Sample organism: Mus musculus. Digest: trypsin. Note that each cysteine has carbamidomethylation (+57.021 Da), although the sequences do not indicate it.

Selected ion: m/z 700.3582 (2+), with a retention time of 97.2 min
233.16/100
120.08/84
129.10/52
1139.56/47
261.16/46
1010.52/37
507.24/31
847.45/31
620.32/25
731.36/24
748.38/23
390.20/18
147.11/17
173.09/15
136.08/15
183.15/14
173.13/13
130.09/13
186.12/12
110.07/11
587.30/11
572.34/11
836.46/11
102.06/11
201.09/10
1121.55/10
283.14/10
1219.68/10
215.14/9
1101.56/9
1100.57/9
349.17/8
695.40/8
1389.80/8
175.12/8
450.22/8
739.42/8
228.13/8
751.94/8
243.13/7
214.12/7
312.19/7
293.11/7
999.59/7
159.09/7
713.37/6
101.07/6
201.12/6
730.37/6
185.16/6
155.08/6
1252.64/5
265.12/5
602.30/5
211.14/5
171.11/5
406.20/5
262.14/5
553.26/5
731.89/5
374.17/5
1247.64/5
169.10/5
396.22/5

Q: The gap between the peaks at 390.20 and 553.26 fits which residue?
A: Peak-to-peak difference 163.06; matches tyrosine (Y), residue mass 163.06.

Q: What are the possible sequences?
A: FLEYVQLGTSDK
Certainty: confident, 99%
Not ruled out: none

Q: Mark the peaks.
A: Imm-Q 101.07, Imm-E 102.06, Imm-F 120.08, y1-H2O 129.10, y1-NH3 130.09, Imm-Y 136.08, y1 147.11, int(LG) 171.11, int(LE-CO) 215.14, int(VQ) 228.13, a2 233.16, int(LE) 243.13, b2 261.16, y2 262.14, int(EY-CO) 265.12, int(EY) 293.11, y3 349.17, b3 390.20, int(LEY) 406.20, y4 450.22, y5 507.24, b4 553.26, y6 620.32, y7-H2O 730.37, y7-NH3 731.36, y7 748.38, y8 847.45, y9 1010.52, b10-NH3 1121.55, y10 1139.56, y11 1252.64

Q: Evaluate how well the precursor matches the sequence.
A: The theoretical value, m/z 700.3588, yields a relative error of -0.9 ppm.

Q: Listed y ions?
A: y1, y2, y3, y4, y5, y6, y7, y8, y9, y10 and y11.